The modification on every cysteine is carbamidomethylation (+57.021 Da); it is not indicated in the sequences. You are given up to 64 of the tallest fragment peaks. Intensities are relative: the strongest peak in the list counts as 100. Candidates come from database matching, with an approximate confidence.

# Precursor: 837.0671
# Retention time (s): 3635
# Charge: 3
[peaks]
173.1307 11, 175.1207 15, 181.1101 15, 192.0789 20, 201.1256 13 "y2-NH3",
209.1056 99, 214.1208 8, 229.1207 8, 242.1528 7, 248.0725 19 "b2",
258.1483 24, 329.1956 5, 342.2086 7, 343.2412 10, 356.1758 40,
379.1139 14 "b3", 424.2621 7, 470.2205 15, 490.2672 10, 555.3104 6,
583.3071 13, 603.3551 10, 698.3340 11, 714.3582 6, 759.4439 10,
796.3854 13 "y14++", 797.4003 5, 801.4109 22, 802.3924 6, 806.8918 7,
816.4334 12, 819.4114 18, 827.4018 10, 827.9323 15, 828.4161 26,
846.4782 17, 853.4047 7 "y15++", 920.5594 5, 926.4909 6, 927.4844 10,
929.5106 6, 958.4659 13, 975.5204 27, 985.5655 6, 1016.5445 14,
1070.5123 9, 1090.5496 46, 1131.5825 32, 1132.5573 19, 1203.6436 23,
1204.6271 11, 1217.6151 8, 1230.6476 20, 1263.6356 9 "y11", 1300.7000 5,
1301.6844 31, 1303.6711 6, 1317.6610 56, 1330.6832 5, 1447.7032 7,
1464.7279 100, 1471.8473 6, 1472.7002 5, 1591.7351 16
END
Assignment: SCMIVNVNPCASTYDETLHVAK 0.60 or something unlisted 0.40
Observed mass: 2508.179 Da
Likely also present: AHFNLDESGVLSLDR [z=2] - 175.12 (y1); 209.11 (b2); 356.18 (b3); 470.22 (b4); 490.27 (y4); 583.31 (b5); 603.36 (y5); 698.33 (b6); 759.44 (y7); 846.48 (y8); 975.52 (y9); 1090.55 (y10)

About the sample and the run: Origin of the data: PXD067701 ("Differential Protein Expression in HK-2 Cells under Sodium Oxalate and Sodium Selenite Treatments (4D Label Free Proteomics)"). Taxonomy: Homo sapiens. Sample conditions: strain: HK-2; material: cells. The protease here was trypsin. For these measurements the instrument was Q Exactive and fragmentation was done by HCD.